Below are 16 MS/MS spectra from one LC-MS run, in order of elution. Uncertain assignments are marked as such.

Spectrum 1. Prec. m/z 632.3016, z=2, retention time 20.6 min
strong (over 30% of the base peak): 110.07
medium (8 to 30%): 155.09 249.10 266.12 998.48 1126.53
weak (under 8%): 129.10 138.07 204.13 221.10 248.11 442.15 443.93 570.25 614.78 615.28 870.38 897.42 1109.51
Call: HQTVLDNTEGK with a sodium ion in place of a proton (+21.982 Da); the site is not settled
Match probability: 90%
Not ruled out: none found
Ions assigned: 110.07 imm(H); 129.10 y1-H2O; 204.13 y2; 248.11 b2-H2O; 249.10 b2-NH3; 266.12 b2; 570.25 y5; 897.42 y8; 998.48 y9; 1109.51 y10-NH3; 1126.53 y10

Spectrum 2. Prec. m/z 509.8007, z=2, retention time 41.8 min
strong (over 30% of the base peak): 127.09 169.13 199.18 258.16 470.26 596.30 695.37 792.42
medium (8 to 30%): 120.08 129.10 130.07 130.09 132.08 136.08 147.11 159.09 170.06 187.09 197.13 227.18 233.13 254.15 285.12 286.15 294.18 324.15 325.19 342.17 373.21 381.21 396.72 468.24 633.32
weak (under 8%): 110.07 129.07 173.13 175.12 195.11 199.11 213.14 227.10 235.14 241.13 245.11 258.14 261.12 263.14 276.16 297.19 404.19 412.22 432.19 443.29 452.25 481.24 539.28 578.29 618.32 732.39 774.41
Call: ILPVGASSFK
Match probability: 99%
Not ruled out: none found
Modified residues: none | Formula: C48H79N11O13 | Intensity explained: 38% | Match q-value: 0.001 | Taxon: Mus musculus
Ions assigned: 120.08 imm(F); 129.10 y1-H2O; 130.09 y1-NH3; 147.11 y1; 199.18 a2; 227.18 b2; 254.15 internal PVG; 294.18 y2; 325.19 internal PVGA; 381.21 y3; 396.72 y8²⁺; 412.22 internal PVGAS; 468.24 y4; 539.28 y5; 578.29 y6-H2O; 596.30 y6; 695.37 y7; 774.41 y8-H2O; 792.42 y8

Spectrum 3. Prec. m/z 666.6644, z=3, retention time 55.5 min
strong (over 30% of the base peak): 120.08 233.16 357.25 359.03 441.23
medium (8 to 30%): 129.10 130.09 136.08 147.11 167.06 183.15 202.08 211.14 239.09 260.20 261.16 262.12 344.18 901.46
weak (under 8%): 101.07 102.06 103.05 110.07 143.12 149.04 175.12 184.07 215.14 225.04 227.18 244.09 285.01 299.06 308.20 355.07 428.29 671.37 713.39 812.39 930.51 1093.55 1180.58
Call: IFNSGADLSGITEENAPLK plus a sodium ion in place of a proton (+21.982 Da), site not determined
Match probability: 90%
Not ruled out: none found
Taxon: Mus musculus
Ions assigned: 102.06 imm(E); 120.08 imm(F); 129.10 y1-H2O; 130.09 y1-NH3; 147.11 y1; 183.15 internal PL-CO; 184.07 internal NS-H2O; 202.08 internal NS; 211.14 internal PL; 215.14 internal IT; 233.16 a2; 244.09 internal EN; 260.20 y2; 261.16 b2; 262.12 internal FN; 357.25 y3; 428.29 y4; 671.37 y6; 812.39 y16²⁺; 1093.55 y10; 1180.58 y11

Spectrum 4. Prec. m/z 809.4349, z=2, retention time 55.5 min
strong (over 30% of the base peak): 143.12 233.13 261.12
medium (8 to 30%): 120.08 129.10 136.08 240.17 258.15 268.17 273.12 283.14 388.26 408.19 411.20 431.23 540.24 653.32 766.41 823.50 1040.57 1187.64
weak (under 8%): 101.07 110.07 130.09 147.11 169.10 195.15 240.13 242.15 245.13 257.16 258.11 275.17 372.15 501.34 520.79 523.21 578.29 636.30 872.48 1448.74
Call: (+57.02)-IPYFPANQEILQK
Match probability: 70%
Not ruled out: something unlisted - 30%
Ions assigned: 101.07 imm(Q); 120.08 imm(F); 129.10 y1-H2O; 130.09 y1-NH3; 136.08 imm(Y); 143.12 a1; 147.11 y1; 169.10 internal PA; 233.13 internal PY-CO; 240.17 a2; 242.15 internal LQ; 245.13 internal FP; 257.16 y2-H2O; 258.11 internal QE; 258.15 y2-NH3; 261.12 internal PY; 268.17 b2; 275.17 y2; 283.14 internal PAN; 372.15 internal NQE; 388.26 y3; 408.19 internal PYF; 411.20 internal PANQ; 431.23 b3; 501.34 y4; 520.79 y9²⁺; 540.24 internal PANQE; 578.29 b4; 653.32 internal PANQEI; 872.48 y7; 1040.57 y9; 1187.64 y10

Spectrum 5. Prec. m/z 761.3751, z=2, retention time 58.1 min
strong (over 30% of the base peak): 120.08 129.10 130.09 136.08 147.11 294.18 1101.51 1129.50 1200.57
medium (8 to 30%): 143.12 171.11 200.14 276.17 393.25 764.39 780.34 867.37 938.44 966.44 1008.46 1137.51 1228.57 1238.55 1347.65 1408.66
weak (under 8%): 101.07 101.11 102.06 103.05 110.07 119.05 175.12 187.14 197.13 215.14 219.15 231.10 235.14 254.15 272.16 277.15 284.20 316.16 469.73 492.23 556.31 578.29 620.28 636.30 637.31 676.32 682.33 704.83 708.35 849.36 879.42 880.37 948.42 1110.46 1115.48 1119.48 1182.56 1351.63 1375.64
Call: LGLTEEDSVYVFK + a sodium ion in place of a proton (+21.982 Da) (site open)
Match probability: 90%
Not ruled out: none found
Taxon: Mus musculus
Ions assigned: 101.11 imm(K); 102.06 imm(E); 120.08 imm(F); 129.10 y1-H2O; 130.09 y1-NH3; 136.08 imm(Y); 143.12 a2; 147.11 y1; 171.11 b2; 187.14 internal LT-CO; 197.13 internal LT-H2O; 215.14 internal LT; 231.10 internal TE; 254.15 internal GLT-H2O; 272.16 internal GLT; 276.17 y2-H2O; 277.15 y2-NH3; 284.20 b3; 294.18 y2; 393.25 y3; 556.31 y4; 676.32 y11²⁺; 704.83 y12²⁺; 780.34 b7; 849.36 b8-H2O; 867.37 b8; 879.42 y7; 938.44 a9; 966.44 b9; 1008.46 y8; 1101.51 a10; 1129.50 b10; 1137.51 y9; 1200.57 a11; 1228.57 b11; 1238.55 y10; 1347.65 a12; 1351.63 y11; 1375.64 b12; 1408.66 y12

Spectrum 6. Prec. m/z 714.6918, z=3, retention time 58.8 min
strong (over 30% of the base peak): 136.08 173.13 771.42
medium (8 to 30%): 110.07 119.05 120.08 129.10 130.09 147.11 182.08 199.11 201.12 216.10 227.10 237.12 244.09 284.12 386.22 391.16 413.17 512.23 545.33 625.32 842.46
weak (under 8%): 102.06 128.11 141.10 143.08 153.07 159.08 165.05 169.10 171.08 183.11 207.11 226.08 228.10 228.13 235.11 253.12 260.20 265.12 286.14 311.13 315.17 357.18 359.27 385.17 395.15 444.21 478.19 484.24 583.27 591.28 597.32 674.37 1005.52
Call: SLNEFSITGSTYAPEGEVLK
Match probability: 99%
Not ruled out: none found
Modified residues: none | Formula: C95H148N22O34 | Intensity explained: 87% | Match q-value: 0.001 | Taxon: Mus musculus
Ions assigned: 102.06 imm(E); 120.08 imm(F); 129.10 y1-H2O; 130.09 y1-NH3; 136.08 imm(Y); 141.10 internal AP-CO; 147.11 y1; 159.08 internal TG; 169.10 internal AP; 173.13 a2; 183.11 b2-H2O; 199.11 internal PE-CO; 201.12 b2; 207.11 internal FS-CO; 216.10 internal NE-CO; 226.08 internal NE-H2O; 227.10 internal PE; 228.13 internal LN; 235.11 internal FS; 237.12 internal TY-CO; 244.09 internal NE; 260.20 y2; 265.12 internal TY; 284.12 internal PEG; 286.14 internal GEV; 315.17 b3; 357.18 internal LNE; 359.27 y3; 386.22 y7²⁺; 391.16 internal NEF; 413.17 internal PEGE; 444.21 b4; 478.19 internal NEFS; 512.23 internal PEGEV; 545.33 y5; 591.28 b5; 625.32 internal PEGEVL; 674.37 y6; 771.42 y7; 842.46 y8; 1005.52 y9

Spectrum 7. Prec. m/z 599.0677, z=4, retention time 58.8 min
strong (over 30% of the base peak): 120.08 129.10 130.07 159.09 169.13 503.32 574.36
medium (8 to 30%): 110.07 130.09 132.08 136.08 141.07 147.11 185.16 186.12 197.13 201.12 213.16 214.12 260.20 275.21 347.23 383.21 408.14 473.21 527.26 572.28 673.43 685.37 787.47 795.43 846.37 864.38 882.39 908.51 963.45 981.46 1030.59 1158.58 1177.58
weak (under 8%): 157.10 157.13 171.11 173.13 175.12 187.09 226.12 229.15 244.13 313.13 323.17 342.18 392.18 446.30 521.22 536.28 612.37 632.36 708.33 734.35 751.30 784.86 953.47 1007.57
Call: VLGEHGDSSVPVWSGVNVAGVSLK
Match probability: 99%
Not ruled out: none found
Modified residues: none | Formula: C106H169N29O34 | Intensity explained: 66% | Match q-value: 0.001 | Taxon: Mus musculus
Ions assigned: 110.07 imm(H); 129.10 y1-H2O; 130.09 y1-NH3; 147.11 y1; 157.10 internal GV; 159.09 imm(W); 169.13 internal VP-CO; 171.11 internal LG; 173.13 internal SL-CO; 185.16 a2; 186.12 internal VN-CO; 197.13 internal VP; 201.12 internal SL; 213.16 b2; 214.12 internal VN; 226.12 internal SGV-H2O; 244.13 internal SGV; 260.20 y2; 342.18 internal NVAG; 347.23 y3; 383.21 internal PVW; 446.30 y4; 503.32 y5; 527.26 internal PVWSG; 536.28 b5; 574.36 y6; 673.43 y7; 708.33 b7; 787.47 y8; 864.38 b9-H2O; 882.39 b9; 953.47 a10; 963.45 b10-H2O; 981.46 b10; 1030.59 y11; 1177.58 b12

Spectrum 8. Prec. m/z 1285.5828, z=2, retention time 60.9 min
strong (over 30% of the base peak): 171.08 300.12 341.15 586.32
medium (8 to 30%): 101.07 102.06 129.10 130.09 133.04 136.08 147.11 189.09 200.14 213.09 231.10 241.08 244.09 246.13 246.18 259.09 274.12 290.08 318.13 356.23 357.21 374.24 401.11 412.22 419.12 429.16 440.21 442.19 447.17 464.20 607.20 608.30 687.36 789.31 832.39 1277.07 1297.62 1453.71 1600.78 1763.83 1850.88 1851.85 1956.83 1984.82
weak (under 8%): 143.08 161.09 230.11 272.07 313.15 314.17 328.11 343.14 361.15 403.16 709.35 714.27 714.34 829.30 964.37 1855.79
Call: STEEC(+57.02)LSYFGVSETTGLTPDQVK with a sodium ion in place of a proton (+21.982 Da); the site is not settled
Match probability: 90%
Not ruled out: none found
Taxon: Mus musculus
Ions assigned: 101.07 imm(Q); 102.06 imm(E); 129.10 y1-H2O; 130.09 y1-NH3; 133.04 imm(C(cam)); 136.08 imm(Y); 147.11 y1; 161.09 a2; 171.08 b2-H2O; 189.09 b2; 213.09 internal PD; 231.10 internal TE; 241.08 internal EE-H2O; 244.09 internal DQ; 246.13 internal C(+57.02)L-CO; 246.18 y2; 259.09 internal EE; 272.07 internal EC(+57.02)-H2O; 274.12 internal C(+57.02)L; 290.08 internal EC(+57.02); 300.12 b3-H2O; 318.13 b3; 341.15 internal PDQ; 343.14 internal C(+57.02)LS-H2O; 356.23 y3-H2O; 357.21 y3-NH3; 361.15 internal C(+57.02)LS; 374.24 y3; 401.11 internal EEC(+57.02)-H2O; 403.16 internal EC(+57.02)L; 419.12 internal EEC(+57.02); 429.16 b4-H2O; 440.21 internal PDQV; 442.19 internal TPDQ; 447.17 b4; 586.32 y5; 607.20 b5; 687.36 y6; 789.31 b7-H2O; 1277.07 precursor-NH3²⁺; 1297.62 y12; 1453.71 y14; 1600.78 y15; 1763.83 y16; 1850.88 y17

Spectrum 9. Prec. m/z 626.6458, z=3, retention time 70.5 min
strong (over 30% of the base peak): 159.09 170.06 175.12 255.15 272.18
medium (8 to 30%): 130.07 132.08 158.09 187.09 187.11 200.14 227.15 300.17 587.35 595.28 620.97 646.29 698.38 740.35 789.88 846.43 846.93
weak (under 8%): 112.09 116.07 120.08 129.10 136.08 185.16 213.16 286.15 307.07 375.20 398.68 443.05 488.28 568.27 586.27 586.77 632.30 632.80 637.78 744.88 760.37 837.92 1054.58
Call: WLVLC(+57.02)NPGLAEVIAER with a calcium ion in place of two protons (+37.947 Da) (unlocalised)
Match probability: 40%
Not ruled out: something unlisted - 60%
Ions assigned: 112.09 imm(R-NH3); 158.09 y1-NH3; 159.09 imm(W); 175.12 y1; 185.16 internal LV-CO; 213.16 internal LV; 272.18 a2; 286.15 y2-H2O; 300.17 b2; 375.20 y3; 488.28 y4; 587.35 y5; 595.28 y11-NH3²⁺; 620.97 precursor-NH3³⁺; 740.35 y13²⁺; 789.88 y14²⁺; 837.92 y15-NH3²⁺; 846.43 y15²⁺; 846.93 y15²⁺ iso1

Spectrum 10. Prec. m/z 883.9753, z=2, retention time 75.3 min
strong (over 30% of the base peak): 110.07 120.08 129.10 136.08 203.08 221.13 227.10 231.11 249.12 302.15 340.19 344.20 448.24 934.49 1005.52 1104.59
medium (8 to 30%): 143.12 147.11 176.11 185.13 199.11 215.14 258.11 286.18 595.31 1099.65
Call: FTIAMVVAPELFTAEK
Match probability: 90%
Not ruled out: none found
Modified residues: none | Formula: C83H131N17O23S | Intensity explained: 84% | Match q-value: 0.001 | Taxon: Mus musculus
Ions assigned: 120.08 imm(F); 129.10 y1-H2O; 147.11 y1; 185.13 internal IA; 199.11 internal PE-CO; 203.08 internal AM; 215.14 internal TI; 221.13 a2; 227.10 internal PE; 231.11 b2-H2O; 249.12 b2; 286.18 internal TIA; 302.15 internal AMV; 340.19 internal PEL; 344.20 b3-H2O; 448.24 y4; 595.31 y5; 934.49 y8; 1005.52 y9; 1104.59 y10

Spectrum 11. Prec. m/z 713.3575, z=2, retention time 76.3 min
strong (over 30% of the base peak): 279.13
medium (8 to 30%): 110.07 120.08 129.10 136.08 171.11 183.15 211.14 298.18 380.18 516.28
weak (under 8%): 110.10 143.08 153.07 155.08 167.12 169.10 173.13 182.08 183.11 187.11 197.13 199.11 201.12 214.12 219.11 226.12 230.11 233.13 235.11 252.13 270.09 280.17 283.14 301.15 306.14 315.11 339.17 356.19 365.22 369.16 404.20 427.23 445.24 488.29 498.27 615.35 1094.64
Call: GGVSMPLSFAVTPY
Match probability: 80%
Not ruled out: something unlisted - 20%
Ions assigned: 120.08 imm(F); 136.08 imm(Y); 169.10 internal VS-H2O; 171.11 internal AV; 173.13 internal LS-CO; 182.08 y1; 183.11 internal LS-H2O; 183.15 internal PL-CO; 187.11 internal VS; 199.11 internal TP; 201.12 internal LS; 211.14 internal PL; 214.12 b3; 219.11 internal FA; 235.11 internal SF; 279.13 y2; 280.17 internal PLS-H2O; 283.14 b4-H2O; 298.18 internal PLS; 301.15 b4; 306.14 internal SFA; 380.18 y3; 445.24 internal PLSF; 516.28 internal PLSFA; 615.35 internal PLSFAV

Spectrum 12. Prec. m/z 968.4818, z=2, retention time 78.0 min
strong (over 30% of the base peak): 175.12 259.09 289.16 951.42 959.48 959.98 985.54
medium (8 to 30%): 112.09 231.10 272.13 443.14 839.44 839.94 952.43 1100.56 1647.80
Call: EEISLLEDLNQVIENR with a sodium ion in place of a proton (+21.982 Da); the site is not settled
Match probability: 40%
Not ruled out: something unlisted - 60%
Ions assigned: 112.09 imm(R-NH3); 175.12 y1; 231.10 a2; 259.09 b2; 272.13 y2-NH3; 289.16 y2; 839.44 y14²⁺; 839.94 y14²⁺ iso1; 951.42 b8; 959.48 precursor-H2O²⁺; 959.98 precursor-NH3²⁺; 985.54 y8; 1100.56 y9; 1647.80 b14

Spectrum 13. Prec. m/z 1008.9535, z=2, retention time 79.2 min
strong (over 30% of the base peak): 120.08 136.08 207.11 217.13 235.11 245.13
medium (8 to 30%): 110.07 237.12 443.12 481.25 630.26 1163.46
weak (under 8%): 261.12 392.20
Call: AYEDAAEEFHPYIPFFA
Match probability: 90%
Not ruled out: none found
Modified residues: none | Formula: C98H125N19O28 | Intensity explained: 95% | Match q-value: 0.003 | Taxon: Mus musculus
Ions assigned: 110.07 imm(H); 120.08 imm(F); 136.08 imm(Y); 207.11 a2; 217.13 internal PF-CO; 235.11 b2; 237.12 y2; 245.13 internal PF; 261.12 internal PY; 392.20 internal PFF; 481.25 y4; 1163.46 b10

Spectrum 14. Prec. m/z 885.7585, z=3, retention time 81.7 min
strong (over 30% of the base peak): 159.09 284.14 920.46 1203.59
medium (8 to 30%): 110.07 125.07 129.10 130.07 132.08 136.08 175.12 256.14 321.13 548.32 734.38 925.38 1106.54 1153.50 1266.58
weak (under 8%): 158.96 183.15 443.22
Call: ILDDHDTDLDLWPWWGEPIYR
Match probability: 90%
Not ruled out: none found
Modified residues: none | Formula: C125H171N29O36 | Intensity explained: 83% | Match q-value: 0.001 | Taxon: Mus musculus
Ions assigned: 110.07 imm(H); 136.08 imm(Y); 159.09 imm(W); 175.12 y1; 256.14 internal WP-CO; 284.14 internal WP; 548.32 y4; 734.38 y6; 920.46 y7; 925.38 b8; 1106.54 y8; 1153.50 b10; 1203.59 y9; 1266.58 b11

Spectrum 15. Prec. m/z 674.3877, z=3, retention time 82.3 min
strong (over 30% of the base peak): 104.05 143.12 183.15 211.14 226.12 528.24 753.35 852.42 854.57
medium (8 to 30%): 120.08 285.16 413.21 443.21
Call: (+57.02)-INQDPQVMLAPLISIALK
Match probability: 40%
Not ruled out: something unlisted - 60%
Ions assigned: 104.05 imm(M); 143.12 a1; 183.15 internal PL-CO; 211.14 internal PL; 226.12 internal PQ; 285.16 b2; 413.21 b3; 528.24 b4; 753.35 b6; 852.42 b7; 854.57 y8

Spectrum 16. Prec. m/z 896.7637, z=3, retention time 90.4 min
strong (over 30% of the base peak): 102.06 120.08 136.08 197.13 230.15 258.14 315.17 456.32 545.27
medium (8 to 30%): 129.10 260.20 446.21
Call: (+57.02)-TVGMVAGDEESYEVFADLFDPVIK
Match probability: 40%
Not ruled out: something unlisted - 60%
Ions assigned: 102.06 imm(E); 120.08 imm(F); 129.10 y1-H2O; 136.08 imm(Y); 197.13 internal PV; 230.15 a2; 258.14 b2; 260.20 y2; 315.17 b3; 446.21 b4; 456.32 y4; 545.27 b5

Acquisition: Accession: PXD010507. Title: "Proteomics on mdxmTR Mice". The analysed material came from Mus musculus. Muscle homogenised in ammonium bicarbonate, desalted, RapiGest denaturation, TCEP reduction, iodoacetamide alkylation, overnight trypsin digestion; nano-LC (Ultimate 3000, 120 min) on Q Exactive, DDA top-10, HCD NCE 30. The proteins were cleaved with trypsin. Analysis was carried out on Q Exactive.